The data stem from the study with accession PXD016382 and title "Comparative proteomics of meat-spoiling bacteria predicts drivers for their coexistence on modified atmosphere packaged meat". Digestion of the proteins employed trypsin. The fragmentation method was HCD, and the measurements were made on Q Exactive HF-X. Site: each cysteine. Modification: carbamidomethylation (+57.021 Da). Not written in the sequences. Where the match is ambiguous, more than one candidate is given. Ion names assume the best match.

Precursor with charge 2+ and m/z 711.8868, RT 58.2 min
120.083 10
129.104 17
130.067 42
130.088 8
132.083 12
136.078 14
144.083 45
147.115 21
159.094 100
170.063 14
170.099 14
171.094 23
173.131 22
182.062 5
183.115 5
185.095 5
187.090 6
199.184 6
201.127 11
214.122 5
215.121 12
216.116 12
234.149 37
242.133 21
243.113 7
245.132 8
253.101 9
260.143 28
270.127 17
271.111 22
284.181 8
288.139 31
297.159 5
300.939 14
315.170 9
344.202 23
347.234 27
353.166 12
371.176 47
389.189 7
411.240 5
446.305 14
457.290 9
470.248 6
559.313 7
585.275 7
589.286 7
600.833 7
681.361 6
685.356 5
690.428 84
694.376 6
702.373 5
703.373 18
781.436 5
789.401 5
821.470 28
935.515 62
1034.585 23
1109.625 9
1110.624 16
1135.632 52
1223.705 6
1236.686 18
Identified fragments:
* 147.12 = y1 +K
* 234.15 = y2 +S
* 347.23 = y3 +L
* 446.31 = y4 +V
* 690.43 = y6 +PF
* 821.47 = y7 +M
* 411.24 = y7++
* 935.52 = y8 +N
* 1034.59 = y9 +V
* 1135.63 = y10 +T
* 1236.69 = y11 +T
* 288.14 = b2 +WT
* 389.19 = b3 +T
* 129.10 = y1-H2O
* 130.09 = y1-NH3
* 559.31 = y10-H2O++
* 270.13 = b2-H2O
* 371.18 = b3-H2O
* 470.25 = b4-H2O
* 585.28 = b5-NH3
* 260.14 = a2
* 703.37 = prec-NH3++
* 173.13 = internal TV-CO
* 183.12 = internal TV-H2O
* 201.13 = internal TV
* 214.12 = internal VN
* 245.13 = internal PF
* 297.16 = internal TVN-H2O
* 315.17 = internal TVN
* 344.20 = internal PFV
* 457.29 = internal PFVL
* 120.08 = imm F
* 159.09 = imm W
Call: WTTVNMPFVLSK
Conf.: 99%
Also possible: none
Modifications: none
Chemical formula: C67H103N15O17S
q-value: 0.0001
Order not fixed by the main ion series: P7-F8